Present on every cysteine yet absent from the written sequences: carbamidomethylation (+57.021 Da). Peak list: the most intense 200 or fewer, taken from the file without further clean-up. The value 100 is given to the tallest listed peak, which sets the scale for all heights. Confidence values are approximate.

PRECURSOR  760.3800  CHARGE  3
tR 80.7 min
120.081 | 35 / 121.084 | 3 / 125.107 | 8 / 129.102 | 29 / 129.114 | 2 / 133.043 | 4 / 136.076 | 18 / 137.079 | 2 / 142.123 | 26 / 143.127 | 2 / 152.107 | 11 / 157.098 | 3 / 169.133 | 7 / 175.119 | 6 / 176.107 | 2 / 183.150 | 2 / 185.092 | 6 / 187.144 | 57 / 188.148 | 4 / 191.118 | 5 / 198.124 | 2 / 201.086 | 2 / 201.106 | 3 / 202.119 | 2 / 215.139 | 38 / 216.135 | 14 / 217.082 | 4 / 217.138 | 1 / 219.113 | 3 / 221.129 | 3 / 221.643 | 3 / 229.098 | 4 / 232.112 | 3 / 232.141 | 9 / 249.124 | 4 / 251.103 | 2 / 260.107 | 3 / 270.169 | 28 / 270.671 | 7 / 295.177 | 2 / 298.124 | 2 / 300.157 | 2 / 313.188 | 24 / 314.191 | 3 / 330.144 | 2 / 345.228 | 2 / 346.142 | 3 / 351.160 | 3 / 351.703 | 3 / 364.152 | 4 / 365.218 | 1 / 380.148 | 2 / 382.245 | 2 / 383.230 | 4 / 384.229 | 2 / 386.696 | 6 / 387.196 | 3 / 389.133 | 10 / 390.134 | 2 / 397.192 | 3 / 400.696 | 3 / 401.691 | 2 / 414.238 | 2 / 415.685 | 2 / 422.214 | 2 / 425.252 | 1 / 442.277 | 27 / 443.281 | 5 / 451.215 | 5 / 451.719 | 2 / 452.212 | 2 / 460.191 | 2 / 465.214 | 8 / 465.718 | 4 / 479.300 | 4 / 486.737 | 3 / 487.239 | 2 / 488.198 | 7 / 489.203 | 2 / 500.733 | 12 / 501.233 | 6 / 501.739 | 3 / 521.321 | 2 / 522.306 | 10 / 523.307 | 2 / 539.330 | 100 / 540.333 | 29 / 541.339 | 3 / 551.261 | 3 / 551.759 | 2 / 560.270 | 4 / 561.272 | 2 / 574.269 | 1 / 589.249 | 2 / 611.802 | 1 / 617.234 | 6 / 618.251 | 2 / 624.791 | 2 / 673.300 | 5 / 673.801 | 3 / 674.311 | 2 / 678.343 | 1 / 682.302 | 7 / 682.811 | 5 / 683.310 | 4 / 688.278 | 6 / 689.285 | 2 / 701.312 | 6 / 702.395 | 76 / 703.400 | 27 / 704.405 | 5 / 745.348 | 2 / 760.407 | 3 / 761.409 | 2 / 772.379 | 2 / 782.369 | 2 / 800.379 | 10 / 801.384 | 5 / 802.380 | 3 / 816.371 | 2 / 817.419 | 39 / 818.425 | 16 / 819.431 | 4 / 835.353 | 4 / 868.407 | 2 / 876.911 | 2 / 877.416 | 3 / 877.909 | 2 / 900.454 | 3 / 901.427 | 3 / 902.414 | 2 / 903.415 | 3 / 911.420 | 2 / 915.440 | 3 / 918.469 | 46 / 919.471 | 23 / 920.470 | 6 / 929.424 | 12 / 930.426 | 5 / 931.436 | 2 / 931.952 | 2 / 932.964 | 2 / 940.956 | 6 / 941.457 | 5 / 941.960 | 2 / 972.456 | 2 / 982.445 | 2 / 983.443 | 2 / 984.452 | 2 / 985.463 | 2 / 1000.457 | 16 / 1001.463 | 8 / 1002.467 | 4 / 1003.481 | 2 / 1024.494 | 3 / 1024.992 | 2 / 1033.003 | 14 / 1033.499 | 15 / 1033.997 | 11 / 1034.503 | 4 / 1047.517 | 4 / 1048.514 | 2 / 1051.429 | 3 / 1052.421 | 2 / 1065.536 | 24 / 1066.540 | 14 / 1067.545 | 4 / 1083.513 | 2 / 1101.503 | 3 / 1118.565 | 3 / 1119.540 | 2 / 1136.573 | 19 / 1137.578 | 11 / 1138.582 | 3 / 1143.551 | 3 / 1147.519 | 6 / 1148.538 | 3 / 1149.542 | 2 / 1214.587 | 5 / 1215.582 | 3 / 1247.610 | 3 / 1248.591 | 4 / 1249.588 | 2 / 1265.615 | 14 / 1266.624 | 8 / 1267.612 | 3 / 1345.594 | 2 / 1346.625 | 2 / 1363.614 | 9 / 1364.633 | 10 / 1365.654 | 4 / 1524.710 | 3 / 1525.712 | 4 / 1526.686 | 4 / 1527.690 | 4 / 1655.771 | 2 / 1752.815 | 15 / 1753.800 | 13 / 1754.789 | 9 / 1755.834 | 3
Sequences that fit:
  LTPSKPMCVEAFTDYPPLGR [0.99]
Molecular formula: C102H159N25O30S2
Calculated monoisotopic mass: 2278.1126 Da
Mass error: +2.4 ppm
Matched intensity: 71%
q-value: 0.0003
Measured neutral mass: 2278.118 Da
Peak annotations: {"120.081": "immonium F", "121.084": "immonium F isotope", "129.114": "immonium R", "133.043": "immonium C(cam)", "136.076": "immonium Y", "137.079": "immonium Y isotope", "157.098": "int(PS-CO)", "175.119": "y1", "185.092": "int(PS)", "187.144": "a2", "188.148": "a2 isotope", "191.118": "int(AF-CO)", "198.124": "int(SK-H2O)", "201.086": "int(EA)", "215.139": "b2", "216.135": "int(SK)", "217.082": "int(TD)", "217.138": "int(SK) isotope", "219.113": "int(AF)", "221.129": "int(FT-CO)", "221.643": "y4^2+", "232.112": "int(CV-CO)", "232.141": "y2", "249.124": "int(FT)", "260.107": "int(CV)", "270.169": "y5^2+", "270.671": "y5^2+ isotope", "295.177": "int(PSK-H2O)", "300.157": "int(VEA)", "313.188": "int(PSK)", "314.191": "int(PSK) isotope", "345.228": "y3", "346.142": "int(FTD-H2O)", "351.703": "y6^2+", "364.152": "int(FTD)", "365.218": "int(PPLG)", "380.148": "int(TDY)", "389.133": "int(PMC)", "390.134": "int(PMC) isotope", "400.696": "y7-NH3^2+", "414.238": "int(TPSK)", "425.252": "y4-NH3", "442.277": "y4", "443.281": "y4 isotope", "488.198": "int(PMCV)", "489.203": "int(PMCV) isotope", "522.306": "y5-NH3", "523.307": "y5-NH3 isotope", "539.330": "y5", "540.333": "y5 isotope", "541.339": "y5 2nd isotope", "560.270": "y10-NH3^2+", "624.791": "y11-NH3^2+", "688.278": "int(PMCVEA)", "689.285": "int(PMCVEA) isotope", "701.312": "int(PSKPMC)", "702.395": "y6", "703.400": "y6 isotope", "704.405": "y6 2nd isotope", "817.419": "y7", "818.425": "y7 isotope", "819.431": "y7 2nd isotope", "868.407": "y15-NH3^2+", "876.911": "y15^2+", "877.416": "y15^2+ isotope", "900.454": "y8-H2O", "915.440": "b8", "918.469": "y8", "919.471": "y8 isotope", "920.470": "y8 2nd isotope", "931.952": "y16-H2O^2+", "940.956": "y16^2+", "941.457": "y16^2+ isotope", "941.960": "y16^2+ 2nd isotope", "1024.494": "b18^2+", "1024.992": "b18^2+ isotope", "1033.003": "y18^2+", "1033.499": "y18^2+ isotope", "1033.997": "y18^2+ 2nd isotope", "1034.503": "y18^2+ 3rd isotope", "1047.517": "y9-H2O", "1048.514": "y9-H2O isotope", "1065.536": "y9", "1066.540": "y9 isotope", "1067.545": "y9 2nd isotope", "1083.513": "y19^2+", "1118.565": "y10-H2O", "1119.540": "y10-NH3", "1136.573": "y10", "1137.578": "y10 isotope", "1138.582": "y10 2nd isotope", "1143.551": "b10", "1214.587": "b11", "1215.582": "b11 isotope", "1247.610": "y11-H2O", "1248.591": "y11-NH3", "1249.588": "y11-NH3 isotope", "1265.615": "y11", "1266.624": "y11 isotope", "1524.710": "y13", "1525.712": "y13 isotope", "1655.771": "y14", "1752.815": "y15"}

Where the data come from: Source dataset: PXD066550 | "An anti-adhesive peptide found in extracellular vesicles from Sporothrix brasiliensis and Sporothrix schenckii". The biological material was derived from Sporothrix sp. Digested with trypsin. Instrument: Orbitrap Exploris 480; fragmentation: HCD.